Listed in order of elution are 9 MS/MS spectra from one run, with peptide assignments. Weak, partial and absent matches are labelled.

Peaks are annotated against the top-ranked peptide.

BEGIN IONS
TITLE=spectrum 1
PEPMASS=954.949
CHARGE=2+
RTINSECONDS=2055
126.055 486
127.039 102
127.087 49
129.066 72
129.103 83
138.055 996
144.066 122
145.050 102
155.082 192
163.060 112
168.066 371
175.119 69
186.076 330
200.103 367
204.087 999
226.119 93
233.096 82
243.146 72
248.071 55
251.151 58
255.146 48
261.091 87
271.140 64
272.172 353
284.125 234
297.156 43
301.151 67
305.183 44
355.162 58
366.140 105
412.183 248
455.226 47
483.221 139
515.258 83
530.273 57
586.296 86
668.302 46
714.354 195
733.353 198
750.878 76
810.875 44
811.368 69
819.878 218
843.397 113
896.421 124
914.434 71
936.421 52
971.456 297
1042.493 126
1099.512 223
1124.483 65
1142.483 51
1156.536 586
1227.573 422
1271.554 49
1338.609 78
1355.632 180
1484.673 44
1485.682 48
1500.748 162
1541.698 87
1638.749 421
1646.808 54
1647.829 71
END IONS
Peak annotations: 175.119: y1+ +R; 272.172: y2+ +P; 515.258: y5+ +GGE; 586.296: y6+ +A; 714.354: y8+ +GA; 843.397: y9+ +E; 914.434: y10+ +A; 971.456: y11+ +G; 1042.493: y12+ +A; 1099.512: y13+ +G; 1156.536: y14+ +G; 1227.573: y15+ +A; 1355.632: y16+ +Q; 1484.673: y17+ +E; 1541.698: y18+ +G; 1638.749: y19+ +P; 819.878: y19++; 129.066: b2+ +GA; 200.103: b3+ +A; 271.140: b4+ +A; 255.146: y2-NH3+; 896.421: y10-H2O+; 1338.609: y16-NH3+; 810.875: y19-H2O++; 811.368: y19-NH3++; 243.146: a4+; 127.087: internal PG-CO; 155.082: internal PG; 226.119: internal APG; 284.125: internal PGE; 297.156: internal AAPG; 355.162: internal APGE; 412.183: internal PGEQ; 483.221: internal PGEQA; 1485.682: y17+ 13C
Top hit: GAAAPGEQAGGAGAEGAAGGEPR
Probability correct: 0.99
Theoretical neutral mass: 1907.8722 Da | Organism: Mus musculus

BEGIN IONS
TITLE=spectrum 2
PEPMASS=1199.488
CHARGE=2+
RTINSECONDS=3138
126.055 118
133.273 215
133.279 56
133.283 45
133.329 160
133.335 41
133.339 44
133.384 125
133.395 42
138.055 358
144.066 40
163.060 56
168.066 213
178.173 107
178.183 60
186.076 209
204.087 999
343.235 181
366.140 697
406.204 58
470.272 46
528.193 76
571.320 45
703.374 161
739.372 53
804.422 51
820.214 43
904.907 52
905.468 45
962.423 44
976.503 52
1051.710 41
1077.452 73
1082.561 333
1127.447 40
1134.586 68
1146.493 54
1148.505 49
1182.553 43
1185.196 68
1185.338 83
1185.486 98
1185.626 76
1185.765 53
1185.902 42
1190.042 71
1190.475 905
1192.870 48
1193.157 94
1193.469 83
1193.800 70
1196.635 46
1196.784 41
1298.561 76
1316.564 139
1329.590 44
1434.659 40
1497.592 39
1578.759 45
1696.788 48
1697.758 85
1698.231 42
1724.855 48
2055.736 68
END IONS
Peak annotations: 343.235: y3+ +PVK; 1578.759: y13+; 904.907: y15++ +DD; 962.423: y16++ +D; 1077.452: y18++ +DD; 820.214: b7+; 2055.736: b17+; 1190.475: precursor-H2O++
Top hit: EDDDDDDFDEEETEEKVPVK
Probability correct: 0.65

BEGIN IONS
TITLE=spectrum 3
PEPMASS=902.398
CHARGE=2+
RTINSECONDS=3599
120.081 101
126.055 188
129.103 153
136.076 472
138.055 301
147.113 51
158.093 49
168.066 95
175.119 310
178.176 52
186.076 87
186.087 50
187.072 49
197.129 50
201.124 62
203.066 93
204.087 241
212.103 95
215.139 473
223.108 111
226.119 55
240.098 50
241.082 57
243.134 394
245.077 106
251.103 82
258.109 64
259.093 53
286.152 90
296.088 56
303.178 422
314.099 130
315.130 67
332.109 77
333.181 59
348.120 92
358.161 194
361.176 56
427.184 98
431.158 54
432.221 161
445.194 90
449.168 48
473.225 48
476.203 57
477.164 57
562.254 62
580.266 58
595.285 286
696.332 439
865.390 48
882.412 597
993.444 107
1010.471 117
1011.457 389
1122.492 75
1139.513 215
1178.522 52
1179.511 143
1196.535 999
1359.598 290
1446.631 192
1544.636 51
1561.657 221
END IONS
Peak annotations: 175.119: y1+ +R; 303.178: y2+ +Q; 432.221: y3+ +E; 595.285: y4+ +Y; 696.332: y5+ +T; 882.412: y6+ +W; 1011.457: y7+ +E; 1139.513: y8+ +Q; 1196.535: y9+ +G; 1359.598: y10+ +Y; 1446.631: y11+ +S; 1561.657: y12+ +D; 243.134: b2+ +LE; 358.161: b3+ +D; 445.194: b4+ +S; 158.093: y1-NH3+; 286.152: y2-NH3+; 865.390: y6-NH3+; 993.444: y7-H2O+; 1122.492: y8-NH3+; 1178.522: y9-H2O+; 1179.511: y9-NH3+; 1544.636: y12-NH3+; 427.184: b4-H2O+; 215.139: a2+; 186.087: internal GQ; 203.066: internal DS; 223.108: internal SY-CO; 240.098: internal QE-H2O; 245.077: internal ED; 251.103: internal SY; 258.109: internal QE; 314.099: internal EDS-H2O; 315.130: internal GQE; 332.109: internal EDS; 136.076: Y immonium
Top hit: LEDSYGQEWTYEQR
Probability correct: 0.99
Theoretical neutral mass: 1802.7748 Da

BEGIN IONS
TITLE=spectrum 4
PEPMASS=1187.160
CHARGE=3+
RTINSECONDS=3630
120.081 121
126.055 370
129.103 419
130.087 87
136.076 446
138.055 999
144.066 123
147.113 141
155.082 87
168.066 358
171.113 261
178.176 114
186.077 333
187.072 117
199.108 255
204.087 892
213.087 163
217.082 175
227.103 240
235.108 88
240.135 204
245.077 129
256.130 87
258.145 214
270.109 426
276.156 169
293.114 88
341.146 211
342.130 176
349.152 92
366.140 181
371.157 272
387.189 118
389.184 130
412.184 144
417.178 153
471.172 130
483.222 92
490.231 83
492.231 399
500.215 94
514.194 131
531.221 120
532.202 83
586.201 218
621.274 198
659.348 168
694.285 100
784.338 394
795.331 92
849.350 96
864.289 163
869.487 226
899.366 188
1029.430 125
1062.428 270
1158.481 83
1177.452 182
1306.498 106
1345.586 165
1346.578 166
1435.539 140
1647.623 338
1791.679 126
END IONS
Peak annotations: 147.113: y1+ +K; 276.156: y2+ +E; 492.231: y4+ +SQ(deam); 621.274: y5+ +E; 784.338: y6+ +Y; 899.366: y7+ +D; 1062.428: y8+ +Y; 1177.452: y9+ +D; 1306.498: y10+ +E; 1435.539: y11+ +E; 1647.623: y13+ +PD; 1791.679: y15+ +GS; 199.108: b2+ +TP; 256.130: b3+ +G; 371.157: b4+ +D; 795.331: b7+ +FNY; 1029.430: b9+ +AY; 1158.481: b10+ +Q(deam); 129.103: y1-H2O+; 130.087: y1-NH3+; 258.145: y2-H2O+; 387.189: y3-H2O+; 500.215: b5-H2O+; 849.350: b8-NH3+; 171.113: a2+; 270.109: internal PGD; 341.146: internal PEN; 342.130: internal PDE; 349.152: internal NYA; 412.184: internal PENA; 417.178: internal PGDF; 471.172: internal PDEE; 483.222: internal PENAA; 531.221: internal PGDFN; 586.201: internal PDEED; 694.285: internal PGDFNY; 120.081: F immonium; 136.076: Y immonium
Top hit: TPGDFNYAYQ(deam)KPENAAGSPDEEDYDYESQ(deam)EK
Probability correct: 0.70
Also possible: TPGDFNYAYQKPENAAGSPDEEDYDYESQ(deam)EK selected as M+1 (confidence 0.15); TPGDFNYAYQKPEN(deam)AAGSPDEEDYDYESQ(deam)EK (confidence 0.10)
Organism: Mus musculus

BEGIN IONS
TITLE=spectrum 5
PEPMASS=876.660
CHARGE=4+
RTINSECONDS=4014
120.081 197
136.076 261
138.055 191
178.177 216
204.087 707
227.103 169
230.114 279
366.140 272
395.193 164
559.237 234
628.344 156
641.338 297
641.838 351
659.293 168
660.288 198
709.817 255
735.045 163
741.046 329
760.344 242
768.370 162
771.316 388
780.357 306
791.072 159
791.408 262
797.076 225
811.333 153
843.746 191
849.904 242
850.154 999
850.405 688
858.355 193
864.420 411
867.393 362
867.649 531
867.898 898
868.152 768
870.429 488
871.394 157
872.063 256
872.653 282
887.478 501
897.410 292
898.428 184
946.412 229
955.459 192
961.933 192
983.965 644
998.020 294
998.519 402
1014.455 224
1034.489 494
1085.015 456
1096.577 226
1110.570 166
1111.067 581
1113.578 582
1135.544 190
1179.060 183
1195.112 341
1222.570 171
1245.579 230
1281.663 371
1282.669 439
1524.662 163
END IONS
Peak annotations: 780.357: y7+; 867.393: y8+ +S; 1014.455: y9+ +F; 955.459: y17++; 983.965: y18++ +G; 1034.489: y19++ +T; 1085.015: y20++ +T; 1135.544: y21++ +T; 1179.060: y22++ +S; 1222.570: y23++ +S; 768.370: b7+; 897.410: b8+ +Q(deam); 961.933: b18++; 1245.579: b23++; 659.293: b12-H2O++; 709.817: b13-H2O++; 760.344: b14-H2O++; 120.081: F immonium; 136.076: Y immonium
Top hit: HYPEAGIQ(deam)YSSTTTGDGRPLDIEFSGSC(cam)SLEK
Probability correct: 0.90
Theoretical neutral mass: 3502.5835 Da | Organism: Mus musculus

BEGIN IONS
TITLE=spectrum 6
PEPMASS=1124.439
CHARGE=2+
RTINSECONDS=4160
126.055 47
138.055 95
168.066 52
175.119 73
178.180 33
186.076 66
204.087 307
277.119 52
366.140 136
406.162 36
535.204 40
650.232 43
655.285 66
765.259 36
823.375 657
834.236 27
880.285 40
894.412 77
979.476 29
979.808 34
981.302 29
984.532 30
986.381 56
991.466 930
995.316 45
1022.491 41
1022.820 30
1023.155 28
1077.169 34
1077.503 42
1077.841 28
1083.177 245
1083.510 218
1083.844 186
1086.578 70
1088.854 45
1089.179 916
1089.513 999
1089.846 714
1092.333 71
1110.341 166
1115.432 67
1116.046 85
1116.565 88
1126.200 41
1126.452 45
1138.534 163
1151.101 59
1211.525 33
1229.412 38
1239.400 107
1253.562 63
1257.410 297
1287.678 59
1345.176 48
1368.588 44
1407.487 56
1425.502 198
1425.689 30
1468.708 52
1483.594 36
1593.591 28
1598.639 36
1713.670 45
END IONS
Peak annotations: 175.119: y1+ +R; 655.285: y5+; 823.375: y7+ +PA; 894.412: y8+ +A; 991.466: y9+ +P; 1138.534: y10+ +F; 1253.562: y11+ +D; 1368.588: y12+ +D; 1598.639: y14+ +DD; 1713.670: y15+ +D; 986.381: y17++ +EE; 277.119: b2+ +FE; 406.162: b3+ +E; 535.204: b4+ +E; 650.232: b5+ +D; 765.259: b6+ +D; 880.285: b7+ +D; 995.316: b8+ +D; 1110.341: b9+ +D; 1257.410: b10+ +F; 1425.502: b12+ +PA; 1593.591: b14+ +PA; 1092.333: b9-H2O+; 1239.400: b10-H2O+; 1407.487: b12-H2O+; 1229.412: a10+; 1115.432: precursor-H2O++
Top hit: FEEEDDDDDFPAPAD(-h2o)GYYR
Probability correct: 0.85
Theoretical neutral mass: 2246.8553 Da

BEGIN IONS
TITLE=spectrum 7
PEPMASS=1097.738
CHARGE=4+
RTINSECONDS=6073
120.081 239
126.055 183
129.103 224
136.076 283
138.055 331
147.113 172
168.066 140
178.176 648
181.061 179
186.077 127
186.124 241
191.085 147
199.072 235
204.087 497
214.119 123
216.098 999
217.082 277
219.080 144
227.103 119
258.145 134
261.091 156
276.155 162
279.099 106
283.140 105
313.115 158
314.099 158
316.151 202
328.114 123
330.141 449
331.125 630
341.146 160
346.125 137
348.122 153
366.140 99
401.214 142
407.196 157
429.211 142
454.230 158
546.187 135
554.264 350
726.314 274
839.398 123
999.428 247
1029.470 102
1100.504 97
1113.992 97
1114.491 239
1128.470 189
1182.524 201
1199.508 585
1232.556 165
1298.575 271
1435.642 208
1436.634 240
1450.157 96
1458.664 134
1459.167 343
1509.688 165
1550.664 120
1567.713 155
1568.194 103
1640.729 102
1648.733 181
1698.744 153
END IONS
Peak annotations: 147.113: y1+ +K; 276.155: y2+ +E; 407.196: y3+ +M; 554.264: y4+ +F; 726.314: y6+ +GD; 839.398: y7+ +L; 999.428: y8+ +C(cam); 1128.470: y9+ +E; 1199.508: y10+ +A; 1298.575: y11+ +V; 1435.642: y12+ +H; 1550.664: y13+ +D; 1113.992: y20++; 1182.524: y21++ +H; 1459.167: y26++; 1509.688: y27++ +T; 1648.733: y29++ +YD; 216.098: b2+ +SQ; 330.141: b3+ +N; 429.211: b4+ +V; 129.103: y1-H2O+; 258.145: y2-H2O+; 1450.157: y26-H2O++; 199.072: b2-NH3+; 313.115: b3-NH3+; 401.214: a4+; 186.124: internal NV-CO; 191.085: internal SM-CO; 214.119: internal NV; 217.082: internal ES; 219.080: internal SM; 227.103: internal PE; 261.091: internal ME; 279.099: internal YD; 316.151: internal SEV; 328.114: internal ESE-H2O; 346.125: internal ESE; 348.122: internal SME; 120.081: F immonium; 136.076: Y immonium; 1114.491: y20++ 13C; 1436.634: y12+ 13C
Top hit: SQNVSMESEVYDTPEN(deam)IVHGSGSQLFDHVAEC(cam)LGDFMEK selected as M+1
Probability correct: 0.80

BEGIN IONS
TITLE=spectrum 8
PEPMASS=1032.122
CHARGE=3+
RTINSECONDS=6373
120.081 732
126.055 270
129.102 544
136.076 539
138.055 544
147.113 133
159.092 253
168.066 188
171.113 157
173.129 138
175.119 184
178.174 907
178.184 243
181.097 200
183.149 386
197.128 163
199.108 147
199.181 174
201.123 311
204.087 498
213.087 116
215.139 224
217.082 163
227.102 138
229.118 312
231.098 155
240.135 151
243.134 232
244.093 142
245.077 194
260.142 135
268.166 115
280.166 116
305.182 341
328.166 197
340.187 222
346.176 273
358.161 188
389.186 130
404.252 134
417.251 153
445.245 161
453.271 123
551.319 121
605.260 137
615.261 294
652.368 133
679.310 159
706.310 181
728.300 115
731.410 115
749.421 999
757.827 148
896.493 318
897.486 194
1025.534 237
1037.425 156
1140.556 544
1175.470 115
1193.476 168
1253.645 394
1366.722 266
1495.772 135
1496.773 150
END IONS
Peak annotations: 147.113: y1+ +K; 305.182: y3+ +SA; 404.252: y4+ +V; 551.319: y5+ +F; 652.368: y6+ +T; 749.421: y7+ +P; 896.493: y8+ +F; 1025.534: y9+ +E; 1140.556: y10+ +D; 1253.645: y11+ +I; 1366.722: y12+ +I; 1495.772: y13+ +E; 260.142: b2+ +MK; 389.186: b3+ +E; 605.260: b5+ +SE; 706.310: b6+ +T; 129.102: y1-H2O+; 201.123: y2-NH3+; 731.410: y7-H2O+; 1037.425: b9-H3PO4+; 328.166: internal FPT-H2O; 340.187: internal PIE; 346.176: internal FPT; 358.161: internal IDE; 445.245: internal PTFV; 453.271: internal PIEI; 120.081: F immonium; 1496.773: y13+ 13C
Top hit: MKESETFS(ph)DSS(ph)PIEIIDEFPTFVSAK
Probability correct: 0.65
Also possible: MKESETFSDS(ph)S(ph)PIEIIDEFPTFVSAK (confidence 0.15); MKESETFS(ph)DS(ph)SPIEIIDEFPTFVSAK (confidence 0.15)
The fragments leave the site open.
Organism: Mus musculus

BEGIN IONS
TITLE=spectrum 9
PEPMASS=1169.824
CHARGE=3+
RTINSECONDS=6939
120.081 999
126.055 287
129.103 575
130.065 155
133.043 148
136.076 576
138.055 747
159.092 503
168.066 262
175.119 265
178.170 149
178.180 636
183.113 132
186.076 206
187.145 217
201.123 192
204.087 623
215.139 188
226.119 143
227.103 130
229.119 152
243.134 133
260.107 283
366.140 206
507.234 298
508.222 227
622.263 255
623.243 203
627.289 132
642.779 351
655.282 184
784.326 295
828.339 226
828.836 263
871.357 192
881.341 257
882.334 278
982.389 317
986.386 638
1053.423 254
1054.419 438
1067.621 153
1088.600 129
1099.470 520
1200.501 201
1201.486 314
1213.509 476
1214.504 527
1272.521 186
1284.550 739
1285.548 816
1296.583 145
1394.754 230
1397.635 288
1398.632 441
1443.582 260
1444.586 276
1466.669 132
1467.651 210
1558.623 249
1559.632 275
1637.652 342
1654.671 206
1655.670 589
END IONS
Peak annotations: 1654.671: y12+; 871.357: y13++ +S; 129.103: y1-H2O+; 1214.504: y9-H2O+; 1637.652: y12-NH3+; 120.081: F immonium; 133.043: C(cam) immonium; 136.076: Y immonium; 1655.670: y12+ 13C
Top hit: EAC(cam)IPC(cam)GPGSKNNQDHSVC(cam)YSDC(cam)FFYHEK selected as M+1
Probability correct: 0.55

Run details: Digestion enzyme: trypsin. The peptide ions were fragmented by HCD; the mass spectrometer was Orbitrap Fusion Lumos.